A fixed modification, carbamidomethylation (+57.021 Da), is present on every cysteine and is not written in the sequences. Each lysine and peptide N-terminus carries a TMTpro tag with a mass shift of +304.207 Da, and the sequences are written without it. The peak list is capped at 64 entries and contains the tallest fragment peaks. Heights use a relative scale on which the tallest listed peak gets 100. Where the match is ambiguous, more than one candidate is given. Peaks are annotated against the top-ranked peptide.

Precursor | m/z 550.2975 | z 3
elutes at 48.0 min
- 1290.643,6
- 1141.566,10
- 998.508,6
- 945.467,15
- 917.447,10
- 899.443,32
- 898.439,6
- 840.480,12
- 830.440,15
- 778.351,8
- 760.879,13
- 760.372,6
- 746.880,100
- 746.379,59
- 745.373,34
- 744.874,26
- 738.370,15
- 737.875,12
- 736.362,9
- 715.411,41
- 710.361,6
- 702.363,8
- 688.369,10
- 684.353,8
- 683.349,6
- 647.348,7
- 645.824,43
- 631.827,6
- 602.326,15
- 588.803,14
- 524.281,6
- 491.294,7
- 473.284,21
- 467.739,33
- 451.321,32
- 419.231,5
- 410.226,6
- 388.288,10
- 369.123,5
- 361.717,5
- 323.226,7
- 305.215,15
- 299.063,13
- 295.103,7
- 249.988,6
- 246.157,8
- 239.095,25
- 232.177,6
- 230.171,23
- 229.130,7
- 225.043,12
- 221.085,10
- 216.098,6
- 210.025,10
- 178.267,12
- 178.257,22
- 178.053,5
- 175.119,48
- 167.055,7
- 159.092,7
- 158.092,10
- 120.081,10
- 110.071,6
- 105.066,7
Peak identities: 175.119 (y1) | 246.157 (y2) | 473.284 (y4) | 602.326 (y5) | 715.411 (y6) | 830.440 (y7) | 945.467 (y8) | 491.294 (b1) | 410.226 (b4++) | 467.739 (b5++) | 524.281 (b6++) | 588.803 (b7++) | 1290.643 (b8) | 645.824 (b8++) | 702.363 (b9++) | 158.092 (y1-NH3) | 229.130 (y2-NH3) | 1141.566 (y10-NH3) | 917.447 (b5-NH3) | 159.092 (immonium W) | 305.215 (tag ion)
Top candidate: WGRDDIENIAR
Posterior probability: 0.99
Also possible: nothing close
Elemental formula: C65[13C]7H114N20[15N]2O22
Share of listed intensity explained: 35%
Protein match: SWI/SNF-related matrix-associated actin-dependent regulator of chromatin subfamily A member 5 (Smarca5, Q91ZW3)
Taxon: Mus musculus
Observed mass: 1647.871 Da
Residues whose order the peaks leave open: G2-R3

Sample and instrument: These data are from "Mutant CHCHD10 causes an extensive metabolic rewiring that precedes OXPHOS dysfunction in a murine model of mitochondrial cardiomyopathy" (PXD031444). Organism of origin: Mus musculus. Peptides were generated by digestion with trypsin. Instrument: Orbitrap Fusion Lumos (fragmentation by HCD).